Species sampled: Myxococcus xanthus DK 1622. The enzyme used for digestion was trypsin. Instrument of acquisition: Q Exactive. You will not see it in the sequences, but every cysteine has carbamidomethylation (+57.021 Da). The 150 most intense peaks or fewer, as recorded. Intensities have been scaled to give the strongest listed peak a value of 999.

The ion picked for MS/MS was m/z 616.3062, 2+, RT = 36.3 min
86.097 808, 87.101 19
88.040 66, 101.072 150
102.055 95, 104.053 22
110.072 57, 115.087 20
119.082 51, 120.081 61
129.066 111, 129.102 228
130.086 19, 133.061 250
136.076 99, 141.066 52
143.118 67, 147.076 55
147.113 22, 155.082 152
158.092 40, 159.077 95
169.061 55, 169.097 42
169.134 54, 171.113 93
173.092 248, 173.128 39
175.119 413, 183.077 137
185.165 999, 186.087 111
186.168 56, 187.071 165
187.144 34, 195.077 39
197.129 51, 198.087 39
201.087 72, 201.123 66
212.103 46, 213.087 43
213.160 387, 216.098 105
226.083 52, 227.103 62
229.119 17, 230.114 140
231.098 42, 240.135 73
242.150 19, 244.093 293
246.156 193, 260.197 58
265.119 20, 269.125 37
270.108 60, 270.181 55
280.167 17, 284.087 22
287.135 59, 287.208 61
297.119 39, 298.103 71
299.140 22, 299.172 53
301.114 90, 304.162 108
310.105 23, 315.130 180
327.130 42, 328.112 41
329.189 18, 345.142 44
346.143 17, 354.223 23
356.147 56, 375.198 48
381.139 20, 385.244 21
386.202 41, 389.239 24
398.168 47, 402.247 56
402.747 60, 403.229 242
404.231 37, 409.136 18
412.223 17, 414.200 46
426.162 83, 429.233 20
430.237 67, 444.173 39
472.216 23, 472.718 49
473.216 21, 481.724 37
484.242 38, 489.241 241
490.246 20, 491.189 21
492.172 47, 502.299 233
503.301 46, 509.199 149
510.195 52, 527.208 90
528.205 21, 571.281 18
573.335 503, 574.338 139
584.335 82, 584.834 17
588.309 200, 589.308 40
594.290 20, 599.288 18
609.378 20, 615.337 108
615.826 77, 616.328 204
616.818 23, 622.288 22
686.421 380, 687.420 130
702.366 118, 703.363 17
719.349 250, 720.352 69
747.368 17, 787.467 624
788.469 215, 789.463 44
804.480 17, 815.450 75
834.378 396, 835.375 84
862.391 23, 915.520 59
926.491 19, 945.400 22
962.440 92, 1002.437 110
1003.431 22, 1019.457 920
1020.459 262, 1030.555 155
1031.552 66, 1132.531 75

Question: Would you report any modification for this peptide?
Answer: No.

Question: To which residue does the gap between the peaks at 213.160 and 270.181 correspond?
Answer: The spacing of 57.021 matches glycine (G), whose residue mass is 57.021.

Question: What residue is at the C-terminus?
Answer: Arginine, symbol R.

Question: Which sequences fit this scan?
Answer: VLGQDMVNEAR (confidence 0.99)

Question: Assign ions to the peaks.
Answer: y1 +R 175.119; y2 +A 246.156; y3 +E 375.198; y4 +N 489.241; y5 +V 588.309; y6 +M 719.349; y7 +D 834.378; y8 +Q 962.440; y8^2+ 481.724; y9 +G 1019.457; y10 +L 1132.531; b2 +VL 213.160; b3 +G 270.181; y1-17 158.092; y4-17 472.216; y5-17 571.281; y8-18^2+ 472.718; y9-17 1002.437; a2 185.165; internal-NEA-18 297.119; internal-LGQ 299.172; internal-GQD 301.114; internal-NEA 315.130; internal-DMV 346.143; internal-LGQD 414.200; immonium L/I 86.097; immonium D 88.040; immonium Q 101.072; immonium E 102.055; immonium M 104.053; immonium L/I isotope 87.101; a2 isotope 186.168; y8-18^2+ isotope 473.216; y4 isotope 490.246; y5 isotope 589.308; y6 isotope 720.352; y7 isotope 835.375; y9 isotope 1020.459

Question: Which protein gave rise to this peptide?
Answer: Beta-lactamase (MXAN_6450, Q1CYE9), residues 408 to 418.

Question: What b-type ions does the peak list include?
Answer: b2 and b3.

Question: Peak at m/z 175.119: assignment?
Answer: m/z 175.119, ion y1, the last residue (R), charge 1+.

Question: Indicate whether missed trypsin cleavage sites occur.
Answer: No.